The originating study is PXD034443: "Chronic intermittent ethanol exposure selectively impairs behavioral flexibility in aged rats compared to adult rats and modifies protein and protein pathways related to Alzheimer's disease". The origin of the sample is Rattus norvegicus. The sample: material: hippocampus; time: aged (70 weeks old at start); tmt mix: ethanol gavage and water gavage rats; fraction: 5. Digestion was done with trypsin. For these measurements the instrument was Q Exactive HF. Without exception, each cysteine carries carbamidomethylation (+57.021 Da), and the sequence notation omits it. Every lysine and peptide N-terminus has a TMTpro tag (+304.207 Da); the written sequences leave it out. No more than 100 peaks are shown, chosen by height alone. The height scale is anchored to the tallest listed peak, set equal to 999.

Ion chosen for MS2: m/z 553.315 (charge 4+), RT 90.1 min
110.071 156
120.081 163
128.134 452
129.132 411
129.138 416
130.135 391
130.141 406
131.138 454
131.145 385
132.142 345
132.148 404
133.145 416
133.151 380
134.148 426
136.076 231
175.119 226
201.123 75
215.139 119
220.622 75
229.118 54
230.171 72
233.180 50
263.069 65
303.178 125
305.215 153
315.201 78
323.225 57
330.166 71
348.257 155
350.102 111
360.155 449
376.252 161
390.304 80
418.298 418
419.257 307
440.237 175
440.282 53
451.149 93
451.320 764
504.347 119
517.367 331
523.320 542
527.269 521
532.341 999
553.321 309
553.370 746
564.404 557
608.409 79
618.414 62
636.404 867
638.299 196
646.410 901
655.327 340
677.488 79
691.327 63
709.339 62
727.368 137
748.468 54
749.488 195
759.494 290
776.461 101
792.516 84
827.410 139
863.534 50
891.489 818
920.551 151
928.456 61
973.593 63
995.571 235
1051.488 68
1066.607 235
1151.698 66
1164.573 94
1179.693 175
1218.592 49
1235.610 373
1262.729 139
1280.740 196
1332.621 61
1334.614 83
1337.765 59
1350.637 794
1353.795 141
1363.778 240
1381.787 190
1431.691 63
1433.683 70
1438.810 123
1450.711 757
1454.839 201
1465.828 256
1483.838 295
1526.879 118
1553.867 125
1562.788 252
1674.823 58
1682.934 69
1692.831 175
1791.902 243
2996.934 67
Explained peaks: 451.320: y1, 564.404: y2, 677.488: y3, 792.516: y4, 376.252: b1, 523.320: b2, 636.404: b3, 749.488: b4, 863.534: b5, 920.551: b6, 348.257: a1, 608.409: a3, 350.102: int. SM(+15.99)D, 451.149: int. TSM(+15.99)D, 120.081: Imm-F, 136.076: Imm-Y, 305.215: intact tag, 128.134: reporter, 129.132: reporter, 129.138: reporter, 130.135: reporter, 130.141: reporter, 131.138: reporter, 131.145: reporter, 132.142: reporter, 132.148: reporter, 133.145: reporter, 133.151: reporter, 134.148: reporter
Peptide call: AFLINGYTSM(+15.99)DLLK, probability 99%
Modifications: oxidation on M10 | Molecular formula: C89[13C]14H166N18[15N]4O28S | Calculated mass: 2209.2314 Da | Bond coverage: 10 of 13 | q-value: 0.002 | Neutral mass: 2209.231 Da | Order not fixed by the main ion series: Y7-M10